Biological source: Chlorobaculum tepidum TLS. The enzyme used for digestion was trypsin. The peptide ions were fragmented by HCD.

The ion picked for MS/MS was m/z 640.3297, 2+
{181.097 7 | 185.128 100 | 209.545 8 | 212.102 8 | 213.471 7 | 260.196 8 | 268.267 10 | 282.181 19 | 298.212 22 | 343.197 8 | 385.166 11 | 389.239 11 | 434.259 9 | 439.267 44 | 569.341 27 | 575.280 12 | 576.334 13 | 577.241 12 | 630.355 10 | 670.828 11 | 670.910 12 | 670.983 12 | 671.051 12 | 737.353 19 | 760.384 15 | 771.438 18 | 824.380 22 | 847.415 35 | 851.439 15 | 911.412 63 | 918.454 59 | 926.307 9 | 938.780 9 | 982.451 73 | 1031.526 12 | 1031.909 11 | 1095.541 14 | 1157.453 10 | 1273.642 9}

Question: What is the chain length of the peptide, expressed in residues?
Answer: 12 residues.

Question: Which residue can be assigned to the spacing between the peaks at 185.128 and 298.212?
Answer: Measured gap 113.084 versus residue mass 113.084: a match to leucine or isoleucine (L/I).

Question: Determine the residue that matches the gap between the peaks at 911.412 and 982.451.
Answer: The residue matching the gap of 71.039 is alanine (A), residue mass 71.037.

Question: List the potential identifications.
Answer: LAIASSSNM[+15.9949]LEK 99%

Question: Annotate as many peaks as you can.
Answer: 185.13 b2, 298.21 b3, 343.20 int(AIAS), 389.24 y3, 575.28 y11-NH3^2, 737.35 y6, 760.38 y7-CH4SO, 824.38 y7, 847.42 y8-CH4SO, 911.41 y8, 918.45 y9-CH4SO, 982.45 y9, 1095.54 y10

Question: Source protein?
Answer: DUF3352 domain-containing protein (CT1613, Q8KC16), residues 199 to 210.

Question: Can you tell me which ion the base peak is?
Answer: The ion b2 accounts for m/z 185.128: the first 2 residues (LA), charge 1+.